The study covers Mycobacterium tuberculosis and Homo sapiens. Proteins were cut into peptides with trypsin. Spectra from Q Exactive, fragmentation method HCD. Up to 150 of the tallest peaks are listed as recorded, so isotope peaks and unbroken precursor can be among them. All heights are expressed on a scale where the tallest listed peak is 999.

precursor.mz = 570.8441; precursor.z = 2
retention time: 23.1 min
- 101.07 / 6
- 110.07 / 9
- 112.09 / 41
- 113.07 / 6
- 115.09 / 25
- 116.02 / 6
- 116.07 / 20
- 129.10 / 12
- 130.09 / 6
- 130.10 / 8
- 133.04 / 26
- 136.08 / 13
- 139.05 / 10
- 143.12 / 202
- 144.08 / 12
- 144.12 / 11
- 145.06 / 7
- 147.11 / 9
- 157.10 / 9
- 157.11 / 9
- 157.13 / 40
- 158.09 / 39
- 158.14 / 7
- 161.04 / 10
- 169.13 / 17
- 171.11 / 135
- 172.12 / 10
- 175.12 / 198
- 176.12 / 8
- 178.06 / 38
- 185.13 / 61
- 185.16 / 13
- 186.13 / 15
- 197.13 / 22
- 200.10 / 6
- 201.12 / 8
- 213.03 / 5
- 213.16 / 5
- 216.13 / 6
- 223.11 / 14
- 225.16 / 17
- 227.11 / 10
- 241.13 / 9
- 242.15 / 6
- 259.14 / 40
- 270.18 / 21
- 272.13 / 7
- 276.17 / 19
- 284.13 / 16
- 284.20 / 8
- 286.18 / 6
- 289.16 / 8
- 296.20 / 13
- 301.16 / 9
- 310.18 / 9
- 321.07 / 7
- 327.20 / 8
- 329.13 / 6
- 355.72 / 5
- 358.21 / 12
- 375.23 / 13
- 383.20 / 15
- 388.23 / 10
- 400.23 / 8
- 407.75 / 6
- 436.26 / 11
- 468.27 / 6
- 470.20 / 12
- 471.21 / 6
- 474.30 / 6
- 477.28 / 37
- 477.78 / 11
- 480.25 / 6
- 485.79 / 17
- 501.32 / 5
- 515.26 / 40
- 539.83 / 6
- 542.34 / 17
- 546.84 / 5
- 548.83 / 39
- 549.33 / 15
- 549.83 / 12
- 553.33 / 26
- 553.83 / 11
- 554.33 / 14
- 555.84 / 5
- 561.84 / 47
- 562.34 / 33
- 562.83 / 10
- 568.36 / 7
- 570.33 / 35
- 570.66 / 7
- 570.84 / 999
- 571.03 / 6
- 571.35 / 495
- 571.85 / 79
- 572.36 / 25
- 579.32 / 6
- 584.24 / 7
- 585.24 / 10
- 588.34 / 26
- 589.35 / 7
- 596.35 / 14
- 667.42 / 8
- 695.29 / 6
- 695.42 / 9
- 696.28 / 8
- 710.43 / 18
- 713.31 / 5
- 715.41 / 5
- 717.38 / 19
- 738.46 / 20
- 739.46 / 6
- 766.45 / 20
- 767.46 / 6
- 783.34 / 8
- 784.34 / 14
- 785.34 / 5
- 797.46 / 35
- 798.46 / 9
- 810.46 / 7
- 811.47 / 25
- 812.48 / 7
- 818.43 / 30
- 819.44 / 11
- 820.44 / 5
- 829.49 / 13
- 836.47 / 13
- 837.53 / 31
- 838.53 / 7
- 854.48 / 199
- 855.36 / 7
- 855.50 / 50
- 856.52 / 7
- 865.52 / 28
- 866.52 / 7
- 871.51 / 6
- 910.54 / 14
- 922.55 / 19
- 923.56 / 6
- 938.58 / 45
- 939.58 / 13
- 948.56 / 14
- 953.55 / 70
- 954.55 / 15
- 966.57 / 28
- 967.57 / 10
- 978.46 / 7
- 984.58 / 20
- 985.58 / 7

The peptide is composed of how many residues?
Its length is 11 residues.

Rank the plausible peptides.
#1 GLVGSRPVVTR (very strong, 99%)

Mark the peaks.
570.84: prec++
571.35: prec++ isotope
143.12: a2
854.48: y8-NH3
175.12: y1
171.11: b2
571.85: prec++ 2nd isotope
953.55: y9-NH3
561.84: prec-H2O++
938.58: a10
112.09: immonium R-NH3
259.14: y2-NH3
158.09: y1-NH3
477.28: y9-NH3++
797.46: y7-NH3
562.34: prec-H2O++ isotope
837.53: a9
966.57: b10
865.52: b9
572.36: prec++ 3rd isotope
197.13: internal PV
270.18: b3
738.46: a8
766.45: b8
276.17: y2
710.43: y6-NH3
542.34: y10++
169.13: internal PV-CO
485.79: y9++
954.55: y9-NH3 isotope
948.56: b10-H2O
185.16: internal LV-CO
375.23: y3
296.20: internal PVV
939.58: a10 isotope
129.10: internal VG-CO
358.21: y3-NH3
144.12: a2 isotope
436.26: y8++
477.78: y9-NH3++ isotope
967.57: b10 isotope
172.12: b2 isotope
562.83: prec-H2O++ 2nd isotope
157.10: internal VG
157.11: y1-H2O
301.16: internal GSR
798.46: y7-NH3 isotope
201.12: internal VT
400.23: internal VGSR
176.12: y1 isotope
327.20: b4
866.52: b9 isotope
145.06: internal GS
767.46: b8 isotope
739.46: a8 isotope
407.75: y7++
286.18: y5++
474.30: y4
871.51: y8
355.72: y6-NH3++
213.16: internal LV
Looks chimeric with: IAVAAQNC(cam)YK (2+), giving y1 147.11, b2 185.13, b3 284.20, y2 310.18, y3 470.20, b6 554.33, y4 584.24, y6 783.34